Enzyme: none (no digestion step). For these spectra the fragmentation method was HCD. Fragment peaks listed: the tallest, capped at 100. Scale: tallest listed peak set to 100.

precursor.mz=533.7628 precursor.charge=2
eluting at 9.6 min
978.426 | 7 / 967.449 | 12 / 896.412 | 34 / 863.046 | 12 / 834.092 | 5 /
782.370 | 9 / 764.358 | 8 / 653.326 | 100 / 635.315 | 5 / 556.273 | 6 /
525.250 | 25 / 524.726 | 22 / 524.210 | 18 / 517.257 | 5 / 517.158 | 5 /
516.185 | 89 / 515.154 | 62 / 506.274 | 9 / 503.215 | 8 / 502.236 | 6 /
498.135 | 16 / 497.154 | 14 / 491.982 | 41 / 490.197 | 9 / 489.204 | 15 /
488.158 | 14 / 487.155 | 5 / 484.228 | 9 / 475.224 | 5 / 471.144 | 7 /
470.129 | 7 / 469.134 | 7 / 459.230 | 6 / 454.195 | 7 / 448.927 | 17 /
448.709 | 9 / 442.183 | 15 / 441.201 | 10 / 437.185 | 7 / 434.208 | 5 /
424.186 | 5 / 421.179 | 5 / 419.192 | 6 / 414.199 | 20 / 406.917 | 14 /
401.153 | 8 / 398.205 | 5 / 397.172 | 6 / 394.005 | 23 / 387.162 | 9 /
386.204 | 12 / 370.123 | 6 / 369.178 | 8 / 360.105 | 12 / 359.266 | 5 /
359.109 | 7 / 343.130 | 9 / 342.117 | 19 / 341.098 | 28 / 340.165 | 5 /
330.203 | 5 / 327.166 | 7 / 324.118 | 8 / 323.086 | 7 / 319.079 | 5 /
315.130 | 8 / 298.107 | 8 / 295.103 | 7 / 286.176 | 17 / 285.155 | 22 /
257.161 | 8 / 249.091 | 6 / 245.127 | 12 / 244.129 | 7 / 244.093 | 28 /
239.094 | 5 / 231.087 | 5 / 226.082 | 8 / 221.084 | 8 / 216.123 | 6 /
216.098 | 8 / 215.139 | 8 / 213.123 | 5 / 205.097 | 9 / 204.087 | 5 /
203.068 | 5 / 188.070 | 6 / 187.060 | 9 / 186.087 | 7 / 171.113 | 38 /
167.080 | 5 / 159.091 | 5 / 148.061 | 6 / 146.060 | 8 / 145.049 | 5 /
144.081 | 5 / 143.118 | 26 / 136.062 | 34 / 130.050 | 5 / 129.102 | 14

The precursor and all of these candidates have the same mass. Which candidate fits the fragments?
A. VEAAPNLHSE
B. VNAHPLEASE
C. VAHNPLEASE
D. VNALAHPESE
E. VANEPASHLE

Best fit: E
Ion types: b and y; matched: 3 for A, 5 for B, 6 for C, 5 for D and 13 for E.

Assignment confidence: 0.99
Ions assigned: 653.326 is y6; 171.113 is b2; 896.412 is y8; 143.118 is a2; 525.250 is precursor-NH3(2+); 285.155 is b3; 414.199 is b4; 967.449 is y9; 386.204 is a4; 448.709 is y8(2+); 506.274 is internal PASHL; 484.228 is y9(2+); 782.370 is y7; 315.130 is internal ANE; 764.358 is y7-H2O; 257.161 is a3; 327.166 is y6(2+); 397.172 is b4-NH3; 556.273 is y5; 148.061 is y1; 635.315 is y6-H2O; 130.050 is y1-H2O; 398.205 is y3; 475.224 is y9-H2O(2+)